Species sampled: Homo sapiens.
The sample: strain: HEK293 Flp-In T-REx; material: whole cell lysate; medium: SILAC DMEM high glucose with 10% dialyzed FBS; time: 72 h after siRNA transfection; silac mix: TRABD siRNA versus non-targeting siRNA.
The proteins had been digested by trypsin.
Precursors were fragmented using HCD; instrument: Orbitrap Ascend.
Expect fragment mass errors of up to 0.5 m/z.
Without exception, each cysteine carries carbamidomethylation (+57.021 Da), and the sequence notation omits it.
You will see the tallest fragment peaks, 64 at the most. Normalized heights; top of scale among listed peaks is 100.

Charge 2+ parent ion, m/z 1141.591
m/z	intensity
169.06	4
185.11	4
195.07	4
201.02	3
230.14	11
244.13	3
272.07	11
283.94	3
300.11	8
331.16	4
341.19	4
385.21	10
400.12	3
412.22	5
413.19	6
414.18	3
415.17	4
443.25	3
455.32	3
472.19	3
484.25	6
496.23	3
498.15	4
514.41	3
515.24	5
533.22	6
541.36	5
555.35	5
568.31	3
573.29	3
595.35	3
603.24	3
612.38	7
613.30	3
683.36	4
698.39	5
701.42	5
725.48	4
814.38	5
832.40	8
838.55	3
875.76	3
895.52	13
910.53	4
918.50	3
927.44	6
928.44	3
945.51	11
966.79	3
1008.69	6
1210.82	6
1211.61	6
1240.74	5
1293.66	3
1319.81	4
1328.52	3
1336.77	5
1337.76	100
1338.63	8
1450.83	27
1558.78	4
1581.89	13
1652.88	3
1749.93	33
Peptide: TQTSDPAMLPTMIGLLAEAGVR[Label:13C(6)15N(4)]
Posterior probability: 0.99
PTMs: a heavy SILAC label on R22
Molecular formula: C91[13C]6H166N22[15N]4O32S2
Theoretical neutral mass: 2281.1686 Da
Cleavages seen: 16 of 21
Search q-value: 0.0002
Taxon: Homo sapiens
Observed mass: 2281.167 Da
Order not shown by the fragments: T1-Q2, S4-D5, P6-A7, T11-M12, G20-V21
Peak annotations:
  185.11 y1+
  230.14 b2+
  331.16 b3+
  341.19 y3+
  400.12 b4-H2O+
  412.22 y4+
  515.24 b5-H2O+
  533.22 b5+
  541.36 y5+
  595.35 y6-NH3+
  612.38 y6+
  683.36 b7-H2O+
  701.42 b7+
  725.48 y7+
  814.38 b8-H2O+
  832.40 b8+
  838.55 y8+
  895.52 y9+
  927.44 b9-H2O+
  945.51 b9+
  1008.69 y10+
  1240.74 y12+
  1319.81 y13-H2O+
  1337.76 y13+
  1338.63 y13+ isotope
  1450.83 y14+
  1581.89 y15+
  1749.93 y17+